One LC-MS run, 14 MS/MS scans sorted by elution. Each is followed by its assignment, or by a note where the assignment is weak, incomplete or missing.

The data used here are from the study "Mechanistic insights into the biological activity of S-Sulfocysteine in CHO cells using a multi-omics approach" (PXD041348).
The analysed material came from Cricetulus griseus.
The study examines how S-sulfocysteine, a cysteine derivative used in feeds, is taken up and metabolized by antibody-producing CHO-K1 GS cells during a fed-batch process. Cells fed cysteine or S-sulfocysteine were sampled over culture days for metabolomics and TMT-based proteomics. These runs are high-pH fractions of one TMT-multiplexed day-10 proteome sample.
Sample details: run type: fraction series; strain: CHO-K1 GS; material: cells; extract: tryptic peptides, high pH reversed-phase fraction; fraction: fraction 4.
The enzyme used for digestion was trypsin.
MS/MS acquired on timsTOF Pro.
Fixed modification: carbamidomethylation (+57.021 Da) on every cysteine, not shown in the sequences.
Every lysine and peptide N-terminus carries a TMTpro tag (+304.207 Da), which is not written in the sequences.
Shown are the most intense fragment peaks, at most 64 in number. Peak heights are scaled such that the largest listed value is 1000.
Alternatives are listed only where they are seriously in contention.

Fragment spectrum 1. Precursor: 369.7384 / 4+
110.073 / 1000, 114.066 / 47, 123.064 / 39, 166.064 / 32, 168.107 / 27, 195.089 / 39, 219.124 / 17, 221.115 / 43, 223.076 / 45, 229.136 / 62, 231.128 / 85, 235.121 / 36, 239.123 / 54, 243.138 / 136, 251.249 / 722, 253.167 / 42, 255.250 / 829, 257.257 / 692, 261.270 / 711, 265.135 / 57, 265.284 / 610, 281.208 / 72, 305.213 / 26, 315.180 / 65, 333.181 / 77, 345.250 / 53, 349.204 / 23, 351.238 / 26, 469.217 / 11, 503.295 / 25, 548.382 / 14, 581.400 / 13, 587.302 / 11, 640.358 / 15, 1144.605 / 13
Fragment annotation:
  110.073 imm(H)
  305.213 intact tag
  503.295 y5
  640.358 y6
Interpretation: KVHGSLAR (90%)
Modified residues: only the fixed ones
Chemical formula: C53[13C]14H116N16[15N]4O16
Theoretical neutral mass: 1474.9229 Da
Precursor error: +1.1 ppm

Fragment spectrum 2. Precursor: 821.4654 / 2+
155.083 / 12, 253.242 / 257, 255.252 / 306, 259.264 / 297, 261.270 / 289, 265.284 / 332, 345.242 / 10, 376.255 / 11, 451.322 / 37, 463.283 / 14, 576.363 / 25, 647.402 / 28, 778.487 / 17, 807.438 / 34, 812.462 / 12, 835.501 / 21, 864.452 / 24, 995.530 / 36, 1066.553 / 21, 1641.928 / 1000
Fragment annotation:
  376.255 b1
  451.322 y1
  463.283 b2
  576.363 b3
  647.402 b4
  778.487 y4
  807.438 b5
  812.462 precursor-H2O(2+)
  835.501 y5
  864.452 b6
  995.530 y6
  1066.553 y7
  1641.928 precursor
Interpretation: ASLACGPMVK (90%)
Modified residues: only the fixed ones
Chemical formula: C59[13C]14H126N14[15N]4O19S2
Theoretical neutral mass: 1640.9239 Da
Precursor error: -4.7 ppm

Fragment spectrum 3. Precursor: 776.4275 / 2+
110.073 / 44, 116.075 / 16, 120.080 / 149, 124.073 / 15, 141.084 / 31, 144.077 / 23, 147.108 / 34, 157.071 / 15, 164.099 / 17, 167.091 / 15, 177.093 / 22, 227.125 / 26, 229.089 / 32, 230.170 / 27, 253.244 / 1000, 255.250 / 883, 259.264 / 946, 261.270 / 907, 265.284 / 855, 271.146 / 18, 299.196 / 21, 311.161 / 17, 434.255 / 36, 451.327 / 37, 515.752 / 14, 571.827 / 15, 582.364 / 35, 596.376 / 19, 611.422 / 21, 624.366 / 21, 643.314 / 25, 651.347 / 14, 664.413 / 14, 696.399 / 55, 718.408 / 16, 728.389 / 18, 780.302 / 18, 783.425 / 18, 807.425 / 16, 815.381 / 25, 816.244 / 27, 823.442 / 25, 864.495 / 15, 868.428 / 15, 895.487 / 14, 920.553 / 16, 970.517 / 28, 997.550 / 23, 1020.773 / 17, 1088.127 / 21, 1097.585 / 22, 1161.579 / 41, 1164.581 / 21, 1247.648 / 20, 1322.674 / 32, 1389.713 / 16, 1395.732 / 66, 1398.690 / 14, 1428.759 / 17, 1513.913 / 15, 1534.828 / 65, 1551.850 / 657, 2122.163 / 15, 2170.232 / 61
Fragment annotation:
  120.080 imm(F)
  434.255 b1
  582.364 y2
  696.399 y3
  728.389 b3
  807.425 y4-NH3
  1551.850 precursor
Interpretation: EFFQNMK (90%)
Modified residues: only the fixed ones
Chemical formula: C59[13C]14H112N12[15N]4O18S
Theoretical neutral mass: 1550.8412 Da
Precursor error: -0.5 ppm

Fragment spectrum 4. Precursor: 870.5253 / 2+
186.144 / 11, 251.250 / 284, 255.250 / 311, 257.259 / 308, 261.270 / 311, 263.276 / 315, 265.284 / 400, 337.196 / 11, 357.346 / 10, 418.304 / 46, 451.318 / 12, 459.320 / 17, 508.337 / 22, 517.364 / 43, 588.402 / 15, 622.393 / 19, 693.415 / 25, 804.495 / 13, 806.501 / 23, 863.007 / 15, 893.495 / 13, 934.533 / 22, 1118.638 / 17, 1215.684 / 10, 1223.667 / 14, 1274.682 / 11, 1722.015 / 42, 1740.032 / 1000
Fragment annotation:
  418.304 b1
  451.318 y1
  508.337 y2
  517.364 b2
  588.402 b3
  622.393 y3
  693.415 y4
  806.501 y5
  934.533 b6
  1118.638 b8
  1215.684 b9-NH3
  1223.667 y9
  1740.032 precursor
Interpretation: LVATNMIANGK (90%)
Modified residues: only the fixed ones
Chemical formula: C64[13C]14H136N16[15N]4O21S
Theoretical neutral mass: 1739.0261 Da
Precursor error: +5.7 ppm

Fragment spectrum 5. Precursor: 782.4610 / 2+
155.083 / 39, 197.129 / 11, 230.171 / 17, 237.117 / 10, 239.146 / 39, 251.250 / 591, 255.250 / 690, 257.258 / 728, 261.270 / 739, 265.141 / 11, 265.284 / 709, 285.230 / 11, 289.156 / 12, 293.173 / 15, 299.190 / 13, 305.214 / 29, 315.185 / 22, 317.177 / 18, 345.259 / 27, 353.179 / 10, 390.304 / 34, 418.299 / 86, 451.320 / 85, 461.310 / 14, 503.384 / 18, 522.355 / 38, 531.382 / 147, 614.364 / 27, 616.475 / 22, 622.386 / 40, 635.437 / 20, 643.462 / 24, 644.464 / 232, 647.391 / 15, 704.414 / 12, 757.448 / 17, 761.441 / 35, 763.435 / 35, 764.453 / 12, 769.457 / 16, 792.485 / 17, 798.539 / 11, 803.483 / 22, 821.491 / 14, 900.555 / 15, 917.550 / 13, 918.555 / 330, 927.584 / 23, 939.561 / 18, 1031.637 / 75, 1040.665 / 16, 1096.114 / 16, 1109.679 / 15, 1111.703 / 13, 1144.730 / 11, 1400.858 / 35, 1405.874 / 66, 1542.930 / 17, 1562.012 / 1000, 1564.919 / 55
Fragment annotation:
  451.320 y1
  461.310 b2
  647.391 b3
  704.414 b4
  803.483 b5
  917.550 y5
Interpretation: GVWGVFYK (90%)
Modified residues: only the fixed ones
Chemical formula: C65[13C]14H116N12[15N]4O16
Theoretical neutral mass: 1562.9106 Da
Precursor error: -2.0 ppm

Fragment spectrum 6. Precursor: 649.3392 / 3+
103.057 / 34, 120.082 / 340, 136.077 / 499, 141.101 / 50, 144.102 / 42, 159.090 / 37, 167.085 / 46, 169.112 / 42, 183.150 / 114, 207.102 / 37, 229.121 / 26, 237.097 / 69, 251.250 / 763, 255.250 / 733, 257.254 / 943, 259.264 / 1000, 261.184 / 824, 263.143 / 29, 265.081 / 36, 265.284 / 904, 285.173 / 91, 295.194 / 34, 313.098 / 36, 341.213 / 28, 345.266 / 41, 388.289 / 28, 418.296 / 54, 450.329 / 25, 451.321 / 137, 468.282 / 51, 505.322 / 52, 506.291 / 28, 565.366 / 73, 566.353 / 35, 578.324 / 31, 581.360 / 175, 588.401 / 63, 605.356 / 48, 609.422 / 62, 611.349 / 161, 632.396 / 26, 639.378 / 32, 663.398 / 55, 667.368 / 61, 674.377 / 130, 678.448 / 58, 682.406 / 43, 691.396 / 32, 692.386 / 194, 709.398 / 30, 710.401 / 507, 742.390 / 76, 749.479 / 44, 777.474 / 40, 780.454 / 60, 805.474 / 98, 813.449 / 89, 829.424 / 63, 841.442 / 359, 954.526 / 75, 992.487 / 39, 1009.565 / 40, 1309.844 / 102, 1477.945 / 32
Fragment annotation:
  136.077 imm(Y)
  451.321 y1
  468.282 b1
  581.360 b2
  611.349 y2
  682.406 a3
  692.386 b3-H2O
  710.401 b3
  742.390 y3
  813.449 a4
  829.424 y4
  841.442 b4
  954.526 b5
  992.487 y5
Interpretation: YLEMIYSMCK (99%)
Modified residues: only the fixed ones
Chemical formula: C75[13C]14H142N14[15N]4O23S3
Theoretical neutral mass: 1945.0008 Da
Precursor error: -2.6 ppm

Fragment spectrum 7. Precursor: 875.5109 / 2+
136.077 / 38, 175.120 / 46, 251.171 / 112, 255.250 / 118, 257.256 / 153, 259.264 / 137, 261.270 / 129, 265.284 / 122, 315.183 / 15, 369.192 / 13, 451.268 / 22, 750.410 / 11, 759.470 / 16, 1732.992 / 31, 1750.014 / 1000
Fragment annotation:
  136.077 imm(Y)
  175.120 y1
  451.268 y3
  750.410 y6
  759.470 b4
  1750.014 precursor
Interpretation: LQNVQIALDYLR (90%)
Modified residues: only the fixed ones
Chemical formula: C73[13C]7H133N19[15N]2O22
Theoretical neutral mass: 1749.0110 Da
Precursor error: -2.1 ppm

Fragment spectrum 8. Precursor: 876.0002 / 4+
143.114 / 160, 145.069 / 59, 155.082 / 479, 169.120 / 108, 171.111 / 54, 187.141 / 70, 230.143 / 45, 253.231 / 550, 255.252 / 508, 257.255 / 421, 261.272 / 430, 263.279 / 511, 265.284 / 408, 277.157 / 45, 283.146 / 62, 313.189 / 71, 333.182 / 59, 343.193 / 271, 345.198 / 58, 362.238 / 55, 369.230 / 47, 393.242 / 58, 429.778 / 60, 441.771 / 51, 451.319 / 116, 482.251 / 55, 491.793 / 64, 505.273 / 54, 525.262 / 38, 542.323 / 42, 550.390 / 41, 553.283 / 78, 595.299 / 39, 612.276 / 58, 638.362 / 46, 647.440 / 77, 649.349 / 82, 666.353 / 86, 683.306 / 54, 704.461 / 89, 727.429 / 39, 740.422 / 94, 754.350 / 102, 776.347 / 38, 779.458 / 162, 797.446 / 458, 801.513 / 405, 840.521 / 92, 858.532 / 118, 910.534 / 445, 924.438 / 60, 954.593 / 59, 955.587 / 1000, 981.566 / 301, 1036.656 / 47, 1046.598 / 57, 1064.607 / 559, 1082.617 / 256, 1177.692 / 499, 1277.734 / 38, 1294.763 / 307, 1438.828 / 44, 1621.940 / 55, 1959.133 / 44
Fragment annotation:
  155.082 PG internal
  171.111 GI internal
  313.189 AGAL internal
  362.238 b1
  429.778 y6(2+)
  451.319 y1
  505.273 PGPGPV internal
  550.390 y2
  647.440 y3
  704.461 y4
  740.422 b5
  797.446 b6
  801.513 y5
  858.532 y6
  910.534 b7
  955.587 y7
  981.566 b8
  1064.607 b9-H2O
  1082.617 b9
  1177.692 b10-H2O
  1294.763 b11
  1438.828 b13
Interpretation: GPPPSGIATLVSGIAGGGSPGQAAGALPGPGPVK (90%)
Modified residues: only the fixed ones
Chemical formula: C144[13C]14H260N38[15N]4O46
Theoretical neutral mass: 3499.9648 Da
Precursor error: +2.0 ppm

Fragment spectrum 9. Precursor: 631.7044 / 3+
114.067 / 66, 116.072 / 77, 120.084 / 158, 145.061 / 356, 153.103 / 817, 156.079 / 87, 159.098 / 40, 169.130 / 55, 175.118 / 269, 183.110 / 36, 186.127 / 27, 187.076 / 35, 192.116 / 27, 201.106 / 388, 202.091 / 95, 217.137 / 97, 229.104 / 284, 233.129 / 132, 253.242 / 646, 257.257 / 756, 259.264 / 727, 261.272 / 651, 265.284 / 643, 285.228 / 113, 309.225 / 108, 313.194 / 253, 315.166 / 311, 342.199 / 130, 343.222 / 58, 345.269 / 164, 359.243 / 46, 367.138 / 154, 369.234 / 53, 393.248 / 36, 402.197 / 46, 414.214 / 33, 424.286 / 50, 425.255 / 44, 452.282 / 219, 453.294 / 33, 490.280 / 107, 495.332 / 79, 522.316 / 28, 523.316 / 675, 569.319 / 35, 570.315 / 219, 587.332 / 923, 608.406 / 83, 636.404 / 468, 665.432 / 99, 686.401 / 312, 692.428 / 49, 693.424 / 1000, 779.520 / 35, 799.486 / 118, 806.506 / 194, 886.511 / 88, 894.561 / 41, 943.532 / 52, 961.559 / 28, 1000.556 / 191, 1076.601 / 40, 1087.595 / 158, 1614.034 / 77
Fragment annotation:
  175.118 y1
  315.166 GLSG internal
  359.243 y3
  424.286 a1
  452.282 b1
  490.280 y4
  495.332 a2
  523.316 b2
  570.315 y5-NH3
  587.332 y5
  608.406 a3
  636.404 b3
  665.432 a4
  686.401 y6
  693.424 b4
  799.486 y7
  806.506 b5
  886.511 y8
  943.532 y9
  1000.556 y10
  1076.601 b9-H2O
  1087.595 y11
Interpretation: FALGLSGGSLVPMLAR (99%)
Modified residues: only the fixed ones
Chemical formula: C80[13C]7H146N20[15N]2O22S
Theoretical neutral mass: 1892.0878 Da
Precursor error: +1.9 ppm

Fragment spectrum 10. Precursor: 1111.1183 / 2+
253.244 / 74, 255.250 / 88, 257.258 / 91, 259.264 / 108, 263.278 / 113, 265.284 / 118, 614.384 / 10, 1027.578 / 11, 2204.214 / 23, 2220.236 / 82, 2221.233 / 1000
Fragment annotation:
  614.384 y2
  1027.578 y6
  2221.233 precursor
Interpretation: DSIFSNLIGQLDYK (60%)

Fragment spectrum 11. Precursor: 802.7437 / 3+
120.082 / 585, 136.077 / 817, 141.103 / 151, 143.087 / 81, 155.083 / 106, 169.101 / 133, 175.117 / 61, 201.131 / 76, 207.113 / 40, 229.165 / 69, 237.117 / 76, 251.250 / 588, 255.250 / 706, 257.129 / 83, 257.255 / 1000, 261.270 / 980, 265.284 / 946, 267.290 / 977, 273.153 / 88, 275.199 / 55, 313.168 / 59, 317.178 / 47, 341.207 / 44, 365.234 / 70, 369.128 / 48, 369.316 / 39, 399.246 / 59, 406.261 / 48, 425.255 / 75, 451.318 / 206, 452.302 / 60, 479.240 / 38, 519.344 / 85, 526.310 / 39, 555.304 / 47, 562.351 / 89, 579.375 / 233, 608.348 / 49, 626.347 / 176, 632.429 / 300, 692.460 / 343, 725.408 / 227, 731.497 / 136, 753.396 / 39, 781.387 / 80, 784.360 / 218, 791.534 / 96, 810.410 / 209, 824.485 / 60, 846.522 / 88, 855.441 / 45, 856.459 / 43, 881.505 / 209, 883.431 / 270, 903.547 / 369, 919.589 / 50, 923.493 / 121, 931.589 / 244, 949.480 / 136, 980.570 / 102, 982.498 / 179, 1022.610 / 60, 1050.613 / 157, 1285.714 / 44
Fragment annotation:
  120.082 imm(F)
  136.077 imm(Y)
  175.117 y1
  753.396 y7
  784.360 b4
  810.410 y8
  883.431 b5
  923.493 y9
  982.498 b6
Interpretation: FDCGVVIAADMLGSYGSLAR (90%)
Modified residues: only the fixed ones
Chemical formula: C99[13C]7H169N25[15N]2O32S2
Theoretical neutral mass: 2405.2044 Da
Precursor error: +2.0 ppm
Probably co-isolated: TLLVDGFYAAQQVLQK (3+), giving y1 451.318, b2 519.344, y2 579.375, b3 632.429, y3 692.460, b4 731.497, y4 791.534, b5 846.522, b6 903.547, y5 919.589, b7 1050.613

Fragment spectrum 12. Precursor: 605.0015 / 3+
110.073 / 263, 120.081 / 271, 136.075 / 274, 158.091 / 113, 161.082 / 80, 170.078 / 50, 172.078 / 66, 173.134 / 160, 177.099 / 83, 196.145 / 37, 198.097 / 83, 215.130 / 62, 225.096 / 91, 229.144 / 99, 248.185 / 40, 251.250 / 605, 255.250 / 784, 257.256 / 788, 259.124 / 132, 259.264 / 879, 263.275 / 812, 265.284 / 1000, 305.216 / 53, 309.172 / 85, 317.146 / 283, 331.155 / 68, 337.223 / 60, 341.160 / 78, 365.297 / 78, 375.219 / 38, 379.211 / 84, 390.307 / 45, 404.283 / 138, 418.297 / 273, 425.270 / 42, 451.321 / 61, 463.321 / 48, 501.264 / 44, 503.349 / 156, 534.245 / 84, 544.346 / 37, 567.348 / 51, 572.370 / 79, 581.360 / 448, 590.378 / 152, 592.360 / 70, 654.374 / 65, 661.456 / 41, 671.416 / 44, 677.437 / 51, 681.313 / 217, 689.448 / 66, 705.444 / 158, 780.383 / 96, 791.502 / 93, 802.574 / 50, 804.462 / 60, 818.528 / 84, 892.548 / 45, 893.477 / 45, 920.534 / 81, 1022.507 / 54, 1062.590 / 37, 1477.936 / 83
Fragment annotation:
  120.081 imm(F)
  136.075 imm(Y)
  158.091 y1-NH3
  305.216 intact tag
  341.160 y6(2+)
  390.307 a1
  418.297 b1
  534.245 y5
  581.360 b2
  681.313 y6
  780.383 y7
  791.502 b4
  892.548 a5
  893.477 y8
  920.534 b5
  1022.507 y9
Interpretation: LYPLEIVFGMNGR (99%)
Modified residues: only the fixed ones
Chemical formula: C78[13C]7H134N18[15N]2O21S
Theoretical neutral mass: 1811.9929 Da
Precursor error: -5.6 ppm

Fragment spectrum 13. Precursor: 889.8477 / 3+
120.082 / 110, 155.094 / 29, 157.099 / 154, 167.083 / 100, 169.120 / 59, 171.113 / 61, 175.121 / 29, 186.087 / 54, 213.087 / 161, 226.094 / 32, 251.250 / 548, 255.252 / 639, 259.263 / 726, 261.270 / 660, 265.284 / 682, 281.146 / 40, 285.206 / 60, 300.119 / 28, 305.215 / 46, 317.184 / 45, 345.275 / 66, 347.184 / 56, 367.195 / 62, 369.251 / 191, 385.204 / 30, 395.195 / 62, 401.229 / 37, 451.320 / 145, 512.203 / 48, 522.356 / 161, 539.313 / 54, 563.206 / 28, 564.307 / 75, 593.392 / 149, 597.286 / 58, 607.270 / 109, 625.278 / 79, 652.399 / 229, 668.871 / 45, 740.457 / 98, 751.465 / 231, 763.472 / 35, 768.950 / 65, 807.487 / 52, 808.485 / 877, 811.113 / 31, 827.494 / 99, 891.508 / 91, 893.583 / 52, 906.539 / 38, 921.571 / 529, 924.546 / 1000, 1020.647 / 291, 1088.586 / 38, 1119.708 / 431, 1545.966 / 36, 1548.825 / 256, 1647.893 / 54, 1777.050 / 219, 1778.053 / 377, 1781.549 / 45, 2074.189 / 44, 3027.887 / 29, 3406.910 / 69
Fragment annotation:
  120.082 imm(F)
  171.113 GI internal
  213.087 PD internal
  300.119 PDS internal
  305.215 intact tag
  369.251 VGIV internal
  451.320 y1
  522.356 y2
  539.313 b2
  593.392 y3
  597.286 PDSLPS internal
  625.278 PDPDSL internal
  652.399 b3
  668.871 y10(2+)
  740.457 y4
  751.465 b4
  808.485 b5
  827.494 y5
  906.539 y6-H2O
  921.571 b6
  924.546 y6
  1020.647 b7
  1119.708 b8
  1548.825 y12
  1647.893 y13
Interpretation: SFLVGIVVPDPDSLPSFAAK (99%)
Modified residues: only the fixed ones
Chemical formula: C113[13C]14H201N23[15N]4O34
Theoretical neutral mass: 2666.5180 Da
Precursor error: +1.2 ppm

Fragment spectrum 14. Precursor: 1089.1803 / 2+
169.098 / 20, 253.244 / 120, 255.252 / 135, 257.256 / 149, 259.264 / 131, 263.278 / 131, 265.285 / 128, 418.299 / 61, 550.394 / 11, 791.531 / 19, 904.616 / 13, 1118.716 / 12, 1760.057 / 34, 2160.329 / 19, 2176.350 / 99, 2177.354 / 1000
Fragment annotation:
  418.299 b1
  550.394 y2
  791.531 y5
  904.616 y6
  1118.716 y8
  1760.057 y14
  2177.354 precursor
Interpretation: IPAFLNVVDIAGLVK (90%)
Modified residues: only the fixed ones
Chemical formula: C91[13C]14H175N19[15N]4O25
Theoretical neutral mass: 2176.3481 Da
Precursor error: -0.9 ppm